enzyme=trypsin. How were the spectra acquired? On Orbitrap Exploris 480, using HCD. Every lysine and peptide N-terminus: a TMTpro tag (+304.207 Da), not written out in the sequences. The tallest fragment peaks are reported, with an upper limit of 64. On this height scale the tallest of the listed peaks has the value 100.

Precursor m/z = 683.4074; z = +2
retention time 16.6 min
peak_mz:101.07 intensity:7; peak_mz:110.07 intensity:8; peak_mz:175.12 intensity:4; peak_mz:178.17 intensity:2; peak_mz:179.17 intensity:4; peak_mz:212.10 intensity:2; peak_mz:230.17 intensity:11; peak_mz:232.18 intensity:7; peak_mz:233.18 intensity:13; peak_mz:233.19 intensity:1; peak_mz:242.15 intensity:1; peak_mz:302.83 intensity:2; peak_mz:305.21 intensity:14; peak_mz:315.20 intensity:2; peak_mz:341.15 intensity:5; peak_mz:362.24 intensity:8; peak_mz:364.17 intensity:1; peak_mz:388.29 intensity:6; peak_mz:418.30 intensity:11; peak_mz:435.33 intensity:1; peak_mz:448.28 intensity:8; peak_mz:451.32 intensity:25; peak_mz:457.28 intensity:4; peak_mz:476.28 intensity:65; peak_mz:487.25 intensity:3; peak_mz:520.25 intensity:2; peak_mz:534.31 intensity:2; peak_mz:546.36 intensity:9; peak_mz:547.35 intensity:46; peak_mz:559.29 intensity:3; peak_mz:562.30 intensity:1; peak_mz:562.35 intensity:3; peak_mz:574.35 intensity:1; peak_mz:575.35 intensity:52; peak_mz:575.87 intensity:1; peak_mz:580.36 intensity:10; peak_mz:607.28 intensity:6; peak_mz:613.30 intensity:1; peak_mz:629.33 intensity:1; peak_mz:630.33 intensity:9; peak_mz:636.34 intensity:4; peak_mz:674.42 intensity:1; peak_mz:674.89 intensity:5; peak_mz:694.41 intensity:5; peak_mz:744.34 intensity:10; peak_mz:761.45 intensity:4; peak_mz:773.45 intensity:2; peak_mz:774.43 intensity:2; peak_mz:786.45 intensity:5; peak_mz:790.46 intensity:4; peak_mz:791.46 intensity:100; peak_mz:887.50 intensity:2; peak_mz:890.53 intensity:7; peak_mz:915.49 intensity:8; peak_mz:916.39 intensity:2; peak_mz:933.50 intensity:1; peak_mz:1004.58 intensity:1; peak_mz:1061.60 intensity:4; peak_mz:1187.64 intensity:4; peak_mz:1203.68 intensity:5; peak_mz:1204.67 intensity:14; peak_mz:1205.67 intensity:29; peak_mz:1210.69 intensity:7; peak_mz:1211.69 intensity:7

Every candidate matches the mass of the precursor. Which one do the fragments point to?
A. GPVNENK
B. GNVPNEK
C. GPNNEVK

B; GNVPNEK.

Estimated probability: 99%
Fragment matches: int(PN) = 212.10, whole tag = 305.21, int(PNE) = 341.15, b1 = 362.24, a2 = 448.28, y1 = 451.32, b2 = 476.28, a3 = 547.35, y2-H2O = 562.35, b3 = 575.35, y2 = 580.36, prec-NH3++ = 674.89, y3 = 694.41, y4-H2O = 773.45, y4-NH3 = 774.43, b5 = 786.45, y4 = 791.46, a6 = 887.50, y5 = 890.53, b6 = 915.49, y6 = 1004.58